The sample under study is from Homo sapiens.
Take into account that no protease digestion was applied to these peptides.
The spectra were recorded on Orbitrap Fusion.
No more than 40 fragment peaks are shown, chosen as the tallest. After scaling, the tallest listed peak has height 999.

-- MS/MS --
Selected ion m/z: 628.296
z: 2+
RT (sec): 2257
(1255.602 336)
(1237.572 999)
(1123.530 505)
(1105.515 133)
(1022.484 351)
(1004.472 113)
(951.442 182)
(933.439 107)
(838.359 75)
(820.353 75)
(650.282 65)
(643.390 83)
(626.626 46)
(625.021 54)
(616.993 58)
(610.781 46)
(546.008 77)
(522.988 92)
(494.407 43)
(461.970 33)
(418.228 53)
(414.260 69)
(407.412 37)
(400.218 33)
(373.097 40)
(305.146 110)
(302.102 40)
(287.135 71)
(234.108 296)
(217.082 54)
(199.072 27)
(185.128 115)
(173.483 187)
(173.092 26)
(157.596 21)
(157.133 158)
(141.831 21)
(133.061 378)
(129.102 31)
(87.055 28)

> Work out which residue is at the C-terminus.
N, that is, asparagine.

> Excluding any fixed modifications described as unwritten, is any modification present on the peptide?
Modified: yes (oxidation on M7).

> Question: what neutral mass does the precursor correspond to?
The value is 1254.577 Da, the product of (m/z − 1.00728) and 2.

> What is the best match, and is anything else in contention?
- ALSSSGM(+15.99)TSIATN: very high, 99%

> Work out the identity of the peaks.
87.055 Imm-N, 133.061 y1+, 157.133 a2+, 173.092 AT internal, 185.128 b2+, 217.082 y2-NH3+, 234.108 y2+, 287.135 y3-H2O+, 305.146 y3+, 400.218 y4-H2O+, 418.228 y4+, 650.282 b7+, 820.353 b9-H2O+, 838.359 b9+, 933.439 b10-H2O+, 951.442 b10+, 1004.472 b11-H2O+, 1022.484 b11+, 1105.515 b12-H2O+, 1123.530 b12+

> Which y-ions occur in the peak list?
y1, y2, y3 and y4.